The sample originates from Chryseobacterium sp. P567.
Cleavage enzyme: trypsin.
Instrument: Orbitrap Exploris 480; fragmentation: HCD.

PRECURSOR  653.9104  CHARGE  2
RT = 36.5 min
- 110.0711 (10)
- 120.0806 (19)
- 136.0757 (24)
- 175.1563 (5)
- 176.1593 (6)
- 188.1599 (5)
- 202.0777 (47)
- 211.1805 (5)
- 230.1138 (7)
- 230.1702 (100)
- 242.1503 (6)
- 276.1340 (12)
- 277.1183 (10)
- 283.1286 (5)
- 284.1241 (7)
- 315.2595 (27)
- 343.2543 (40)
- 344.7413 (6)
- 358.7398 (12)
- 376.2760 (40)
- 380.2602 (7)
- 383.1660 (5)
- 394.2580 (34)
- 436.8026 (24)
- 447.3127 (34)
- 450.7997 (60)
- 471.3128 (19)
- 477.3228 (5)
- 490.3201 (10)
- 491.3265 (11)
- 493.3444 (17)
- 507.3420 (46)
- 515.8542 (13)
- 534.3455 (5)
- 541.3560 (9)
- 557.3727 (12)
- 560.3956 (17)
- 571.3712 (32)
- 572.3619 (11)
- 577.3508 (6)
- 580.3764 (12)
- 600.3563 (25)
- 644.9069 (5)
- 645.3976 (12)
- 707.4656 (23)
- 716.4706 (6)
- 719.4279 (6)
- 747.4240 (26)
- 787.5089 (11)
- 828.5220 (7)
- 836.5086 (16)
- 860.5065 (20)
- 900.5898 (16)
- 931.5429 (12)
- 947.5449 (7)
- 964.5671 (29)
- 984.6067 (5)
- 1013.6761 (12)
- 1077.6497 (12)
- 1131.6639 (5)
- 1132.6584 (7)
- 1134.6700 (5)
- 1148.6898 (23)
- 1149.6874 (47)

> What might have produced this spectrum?
[TMT6plex]-IQEFIAK[TMT6plex]
Confidence: 0.99

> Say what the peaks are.
mz,ion
376.2760,y1
447.3127,y2
560.3956,y3
707.4656,y4
836.5086,y5
964.5671,y6
343.2543,b1
471.3128,b2
600.3563,b3
747.4240,b4
860.5065,b5
931.5429,b6
947.5449,y6-NH3
315.2595,a1
572.3619,a3
719.4279,a4
644.9069,parent-H2O^2+
645.3976,parent-NH3^2+
120.0806,Imm-F
230.1702,tag ion

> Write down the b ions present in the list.
b1, b2, b3, b4, b5 and b6.

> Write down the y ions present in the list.
y1, y2, y3, y4, y5 and y6.